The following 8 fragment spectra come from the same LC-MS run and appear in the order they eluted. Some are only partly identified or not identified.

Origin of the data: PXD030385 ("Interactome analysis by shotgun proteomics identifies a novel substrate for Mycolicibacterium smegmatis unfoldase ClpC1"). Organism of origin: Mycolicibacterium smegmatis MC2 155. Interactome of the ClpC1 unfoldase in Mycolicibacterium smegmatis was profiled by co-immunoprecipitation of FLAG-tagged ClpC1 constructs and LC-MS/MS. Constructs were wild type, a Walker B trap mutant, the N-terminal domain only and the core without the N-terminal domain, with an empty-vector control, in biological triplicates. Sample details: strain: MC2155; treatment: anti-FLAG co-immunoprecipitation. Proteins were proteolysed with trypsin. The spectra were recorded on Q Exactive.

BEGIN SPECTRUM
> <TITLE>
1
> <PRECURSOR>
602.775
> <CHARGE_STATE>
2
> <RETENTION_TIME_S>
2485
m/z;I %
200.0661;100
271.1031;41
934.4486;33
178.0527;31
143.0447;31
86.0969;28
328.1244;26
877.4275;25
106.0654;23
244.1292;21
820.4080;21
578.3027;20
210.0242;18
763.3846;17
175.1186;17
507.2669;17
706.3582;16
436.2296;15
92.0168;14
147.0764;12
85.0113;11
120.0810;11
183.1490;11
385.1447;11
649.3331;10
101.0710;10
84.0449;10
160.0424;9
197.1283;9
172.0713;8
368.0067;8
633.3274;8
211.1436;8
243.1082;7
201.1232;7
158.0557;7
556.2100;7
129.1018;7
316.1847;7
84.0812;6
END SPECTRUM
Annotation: y1 +R at 175.1186, y4 +GGF at 436.2296, y5 +A at 507.2669, y6 +A at 578.3027, y8 +GA at 706.3582, y9 +G at 763.3846, y10 +G at 820.4080, y11 +G at 877.4275, y12 +G at 934.4486, b2 +[Formyl]-GG at 143.0447, b3 +G at 200.0661, b4 +A at 271.1031, b5 +G at 328.1244, b6 +G at 385.1447, b9 +GGG at 556.2100, a3 at 172.0713, a4 at 243.1082, F immonium at 120.0810
Proposed peptide: [Formyl]-GGGAGGGGGAAAGGFR - fairly high, 90%

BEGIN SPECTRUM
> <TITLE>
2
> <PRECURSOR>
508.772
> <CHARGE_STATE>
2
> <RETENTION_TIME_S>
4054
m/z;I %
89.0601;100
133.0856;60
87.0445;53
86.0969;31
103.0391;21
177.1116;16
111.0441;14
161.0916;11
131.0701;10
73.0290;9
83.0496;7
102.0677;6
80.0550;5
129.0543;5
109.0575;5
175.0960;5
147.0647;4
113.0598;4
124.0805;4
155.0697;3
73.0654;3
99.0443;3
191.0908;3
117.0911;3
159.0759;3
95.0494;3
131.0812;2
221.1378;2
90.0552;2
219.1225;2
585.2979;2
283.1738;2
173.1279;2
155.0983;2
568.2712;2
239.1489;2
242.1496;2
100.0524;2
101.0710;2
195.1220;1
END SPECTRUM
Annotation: y1 +A at 90.0552, y2 +A at 161.0916, b2 +SA at 159.0759, b6 at 585.2979, b6-NH3 at 568.2712, a2 at 131.0812, L/I immonium at 86.0969, Q immonium at 101.0710
Proposed peptide: SALQNAASIAA - medium, 65%

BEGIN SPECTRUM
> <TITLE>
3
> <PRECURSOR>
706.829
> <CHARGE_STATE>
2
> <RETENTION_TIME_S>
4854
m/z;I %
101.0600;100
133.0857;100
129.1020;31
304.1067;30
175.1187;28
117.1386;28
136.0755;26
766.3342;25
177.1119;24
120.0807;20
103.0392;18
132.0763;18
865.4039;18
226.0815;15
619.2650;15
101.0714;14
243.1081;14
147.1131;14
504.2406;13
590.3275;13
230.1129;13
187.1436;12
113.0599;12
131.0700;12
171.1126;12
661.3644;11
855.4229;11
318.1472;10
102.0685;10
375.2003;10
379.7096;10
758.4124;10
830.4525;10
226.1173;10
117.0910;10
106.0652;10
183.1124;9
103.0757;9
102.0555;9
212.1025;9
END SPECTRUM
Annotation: y1 +K at 147.1131, y3 +NN at 375.2003, y4 +E at 504.2406, y5 +D at 619.2650, y6 +F at 766.3342, y7 +V at 865.4039, b2 +LG at 171.1126, b3 +M[Oxidation] at 318.1472, y1-H2O at 129.1020, Q immonium at 101.0714, E immonium at 102.0555, F immonium at 120.0807
Proposed peptide: LGM[Oxidation]TQVFDENNK at M+1 - high, 99%

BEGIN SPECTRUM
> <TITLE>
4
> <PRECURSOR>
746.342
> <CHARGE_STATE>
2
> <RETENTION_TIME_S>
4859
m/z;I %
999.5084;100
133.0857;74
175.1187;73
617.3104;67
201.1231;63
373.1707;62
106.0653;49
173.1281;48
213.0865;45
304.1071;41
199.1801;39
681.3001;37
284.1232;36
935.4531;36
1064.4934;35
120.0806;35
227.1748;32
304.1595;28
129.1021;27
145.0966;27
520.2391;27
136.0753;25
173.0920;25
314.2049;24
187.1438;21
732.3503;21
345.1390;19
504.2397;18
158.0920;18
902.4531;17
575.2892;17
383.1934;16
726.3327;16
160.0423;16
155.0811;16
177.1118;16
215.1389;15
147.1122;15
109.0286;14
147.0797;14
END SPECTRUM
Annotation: y1 +R at 175.1187, y2 +E at 304.1595, y4 +AE at 504.2397, y6 +DI at 732.3503, y8 +GL at 902.4531, y9 +P at 999.5084, b2 +TA at 173.0920, b4 +GD at 345.1390, y1-NH3 at 158.0920, b2-H2O at 155.0811, a2 at 145.0966, internal PGLD at 383.1934
Proposed peptide: TAGDM[Oxidation]PGLDIAEER at M+1 - high, 99%

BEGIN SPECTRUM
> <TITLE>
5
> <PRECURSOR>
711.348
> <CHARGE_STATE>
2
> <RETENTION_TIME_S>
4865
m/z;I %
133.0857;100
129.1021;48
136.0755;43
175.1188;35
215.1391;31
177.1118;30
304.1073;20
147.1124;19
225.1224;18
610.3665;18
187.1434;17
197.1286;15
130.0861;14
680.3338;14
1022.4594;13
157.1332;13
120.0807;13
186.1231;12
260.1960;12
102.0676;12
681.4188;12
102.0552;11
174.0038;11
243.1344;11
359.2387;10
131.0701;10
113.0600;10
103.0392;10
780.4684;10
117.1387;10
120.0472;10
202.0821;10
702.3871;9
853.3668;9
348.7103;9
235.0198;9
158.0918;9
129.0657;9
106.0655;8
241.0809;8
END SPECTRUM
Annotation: y1 +K at 147.1124, y2 +I at 260.1960, y10 at 1022.4594, b2 +EL at 243.1344, y1-H2O at 129.1021, y1-NH3 at 130.0861, b2-H2O at 225.1224, a1 at 102.0552, a2 at 215.1391
Proposed peptide: ELGVSSDASADEIK at M+1 - medium, 75%

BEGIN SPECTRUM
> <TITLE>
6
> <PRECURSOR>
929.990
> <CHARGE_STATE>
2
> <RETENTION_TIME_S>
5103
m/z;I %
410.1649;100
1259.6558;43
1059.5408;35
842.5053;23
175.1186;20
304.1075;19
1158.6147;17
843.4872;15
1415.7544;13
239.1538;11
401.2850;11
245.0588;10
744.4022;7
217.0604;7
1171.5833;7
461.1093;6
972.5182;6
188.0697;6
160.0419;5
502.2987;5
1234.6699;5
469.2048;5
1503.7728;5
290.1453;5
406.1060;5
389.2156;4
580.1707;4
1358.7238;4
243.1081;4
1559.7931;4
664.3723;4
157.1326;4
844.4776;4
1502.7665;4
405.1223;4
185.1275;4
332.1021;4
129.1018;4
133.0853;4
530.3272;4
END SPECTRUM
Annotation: y1 +R at 175.1186, y2 +D at 290.1453, y3 +V at 389.2156, y4 +L at 502.2987, y6 +NQ at 744.4022, y8 +EV at 972.5182, y9 +S at 1059.5408, y10 +V at 1158.6147, y11 +T at 1259.6558, y12 +V at 1358.7238, y13 +G at 1415.7544, y14 +S at 1502.7665, y15 +G at 1559.7931, b2 +IA at 185.1275, a2 at 157.1326, internal ANG at 243.1081, y14 isotope at 1503.7728
Proposed peptide: IANGSGVTVSEVNQLVDR at M+1 - high, 98%

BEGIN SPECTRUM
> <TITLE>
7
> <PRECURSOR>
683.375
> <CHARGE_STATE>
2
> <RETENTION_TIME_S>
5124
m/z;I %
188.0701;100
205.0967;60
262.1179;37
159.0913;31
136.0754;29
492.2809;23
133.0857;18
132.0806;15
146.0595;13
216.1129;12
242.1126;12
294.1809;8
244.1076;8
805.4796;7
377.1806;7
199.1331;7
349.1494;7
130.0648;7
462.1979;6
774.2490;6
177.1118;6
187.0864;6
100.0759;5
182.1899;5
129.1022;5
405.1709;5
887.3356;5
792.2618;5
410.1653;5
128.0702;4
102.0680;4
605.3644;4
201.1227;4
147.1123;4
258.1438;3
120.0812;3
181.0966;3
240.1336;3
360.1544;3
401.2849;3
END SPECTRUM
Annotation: y1 +K at 147.1123, y2 +F at 294.1809, y4 +PT at 492.2809, y5 +L at 605.3644, y7 +TV at 805.4796, b1 +[Formyl]-V at 128.0702, b2 +N at 242.1126, b4 +YG at 462.1979, y1-H2O at 129.1022, a1 at 100.0759, a3 at 377.1806, internal GVT-H2O at 240.1336, internal GVT at 258.1438, F immonium at 120.0812, Y immonium at 136.0754
Proposed peptide: [Formyl]-VNYGVTVLPTFK - fairly high, 90%

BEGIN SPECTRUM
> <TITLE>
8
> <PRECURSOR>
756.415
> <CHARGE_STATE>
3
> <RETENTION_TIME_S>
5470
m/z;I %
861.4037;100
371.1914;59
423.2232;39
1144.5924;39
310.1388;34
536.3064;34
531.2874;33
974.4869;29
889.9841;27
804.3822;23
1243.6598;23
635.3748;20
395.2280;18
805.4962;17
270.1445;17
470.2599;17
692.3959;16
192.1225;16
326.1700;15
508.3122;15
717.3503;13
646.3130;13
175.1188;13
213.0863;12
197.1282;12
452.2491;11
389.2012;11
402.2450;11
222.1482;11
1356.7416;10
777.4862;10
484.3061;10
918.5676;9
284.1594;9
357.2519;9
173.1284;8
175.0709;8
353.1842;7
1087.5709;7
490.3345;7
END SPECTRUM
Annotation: y1 +R at 175.1188, y3 +NL at 402.2450, y4 +E at 531.2874, y5 +D at 646.3130, y6 +A at 717.3503, y7 +S at 804.3822, y8 +G at 861.4037, y9 +L at 974.4869, y10 +L at 1087.5709, y11 +G at 1144.5924, y12 +V at 1243.6598, y13 +I at 1356.7416, y17²⁺ at 889.9841, b2 +SS at 175.0709, b4 +IT at 389.2012, b3-H2O at 270.1445, b4-H2O at 371.1914, b5-H2O at 470.2599, internal VP at 197.1282, internal PD at 213.0863, internal PPD at 310.1388, internal PDI at 326.1700, internal TVPP at 395.2280, internal PPDI at 423.2232, internal PPDII at 536.3064, internal PPDIIV at 635.3748
Proposed peptide: SSITVPPDIIVGLLGSADENLR at M+1 - high, 99%